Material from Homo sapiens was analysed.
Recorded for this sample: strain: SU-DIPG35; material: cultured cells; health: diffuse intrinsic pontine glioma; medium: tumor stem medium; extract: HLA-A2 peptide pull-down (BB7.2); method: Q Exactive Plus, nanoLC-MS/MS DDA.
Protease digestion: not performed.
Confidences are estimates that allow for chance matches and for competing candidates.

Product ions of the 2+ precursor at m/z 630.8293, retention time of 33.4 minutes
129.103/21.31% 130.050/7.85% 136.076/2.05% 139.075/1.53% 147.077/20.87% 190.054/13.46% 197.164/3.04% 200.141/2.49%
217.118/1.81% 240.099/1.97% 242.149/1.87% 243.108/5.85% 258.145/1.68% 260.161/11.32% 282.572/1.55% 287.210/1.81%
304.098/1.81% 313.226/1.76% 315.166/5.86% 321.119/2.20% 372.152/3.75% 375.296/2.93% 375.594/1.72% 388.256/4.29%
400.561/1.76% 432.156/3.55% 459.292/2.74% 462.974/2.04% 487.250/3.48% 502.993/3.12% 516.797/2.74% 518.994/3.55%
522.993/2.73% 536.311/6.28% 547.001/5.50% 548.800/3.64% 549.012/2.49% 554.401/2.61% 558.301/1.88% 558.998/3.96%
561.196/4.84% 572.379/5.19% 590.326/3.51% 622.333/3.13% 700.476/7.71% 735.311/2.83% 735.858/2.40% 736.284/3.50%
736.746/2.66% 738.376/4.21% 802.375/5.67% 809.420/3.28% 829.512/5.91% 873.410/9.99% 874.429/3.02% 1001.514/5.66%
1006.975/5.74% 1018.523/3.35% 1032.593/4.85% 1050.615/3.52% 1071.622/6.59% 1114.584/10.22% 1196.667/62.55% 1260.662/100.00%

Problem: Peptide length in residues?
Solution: 10 residues in total.

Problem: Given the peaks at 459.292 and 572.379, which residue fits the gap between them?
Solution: Difference 113.087, in line with leucine or isoleucine (L/I) (residue mass 113.084).

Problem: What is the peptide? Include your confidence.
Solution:
  (ac)-M(ox)NQEKLAKLQ (prob. 99%)

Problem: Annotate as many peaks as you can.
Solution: 130.050 (y1-NH3); 147.077 (y1); 190.054 (b1); 240.099 (b2-CH4SO); 242.149 (y2-H2O); 260.161 (y2); 304.098 (b2); 313.226 (KLA internal); 372.152 (NQE internal); 388.256 (y3); 432.156 (b3); 459.292 (y4); 536.311 (y9^2); 548.800 (b9-H2O^2); 561.196 (b4); 572.379 (y5); 700.476 (y6); 738.376 (b6-CH4SO); 802.375 (b6); 809.420 (b7-CH4SO); 829.512 (y7); 873.410 (b7); 1001.514 (b8); 1071.622 (y9); 1114.584 (b9); 1260.662 (prec)

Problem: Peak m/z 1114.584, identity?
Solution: Peak m/z 1114.584 -> b9: the first 9 residues (MNQEKLAKL), charge 1+.